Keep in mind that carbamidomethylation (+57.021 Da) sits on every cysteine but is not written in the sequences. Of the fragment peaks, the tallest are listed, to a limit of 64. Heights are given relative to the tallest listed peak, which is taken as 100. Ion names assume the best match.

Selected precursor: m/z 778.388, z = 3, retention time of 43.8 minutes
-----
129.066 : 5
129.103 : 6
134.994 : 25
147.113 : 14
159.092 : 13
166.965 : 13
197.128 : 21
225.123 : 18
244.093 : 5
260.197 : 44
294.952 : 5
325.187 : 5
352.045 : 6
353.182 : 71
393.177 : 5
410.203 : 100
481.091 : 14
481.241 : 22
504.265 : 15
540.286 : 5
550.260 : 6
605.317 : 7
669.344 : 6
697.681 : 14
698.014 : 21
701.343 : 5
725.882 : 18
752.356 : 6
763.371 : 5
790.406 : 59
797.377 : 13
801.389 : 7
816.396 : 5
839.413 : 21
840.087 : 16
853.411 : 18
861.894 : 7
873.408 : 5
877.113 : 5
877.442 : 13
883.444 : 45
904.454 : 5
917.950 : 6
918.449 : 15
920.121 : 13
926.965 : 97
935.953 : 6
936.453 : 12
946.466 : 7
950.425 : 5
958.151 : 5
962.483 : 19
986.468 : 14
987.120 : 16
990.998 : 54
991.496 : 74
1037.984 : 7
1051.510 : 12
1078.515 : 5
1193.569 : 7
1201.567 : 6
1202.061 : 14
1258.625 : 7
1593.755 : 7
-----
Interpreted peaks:
147.11: y1
260.20: y2
504.27: y4
853.41: y7
605.32: y10^2
669.34: y11^2
725.88: y12^2
790.41: y13^2
883.44: y14^2
926.97: y15^2
962.48: y16^2
991.00: y17^2
225.12: b2
353.18: b3
410.20: b4
481.24: b5
129.10: y1-H2O
991.50: y8-H2O
917.95: y15-H2O^2
918.45: y15-NH3^2
393.18: b4-NH3
550.26: b6-H2O
1193.57: b11-H2O
197.13: a2
325.19: a3
129.07: internal GA
159.09: W immonium
Peptide call: [Gln->pyro-Glu]-QLQGASWELQSLRPHDEDIK
ID confidence: confident, 99%
Modifications: cyclisation to pyroglutamate on the N-terminus
Calculated monoisotopic mass: 2332.1448 Da
Organism: Homo sapiens
Order not shown by the fragments: Q1-L2, S11-R13, P14-D16, E17-D18

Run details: The biological material was derived from Homo sapiens. The peptides come from proteins digested with trypsin. The fragments were produced by HCD.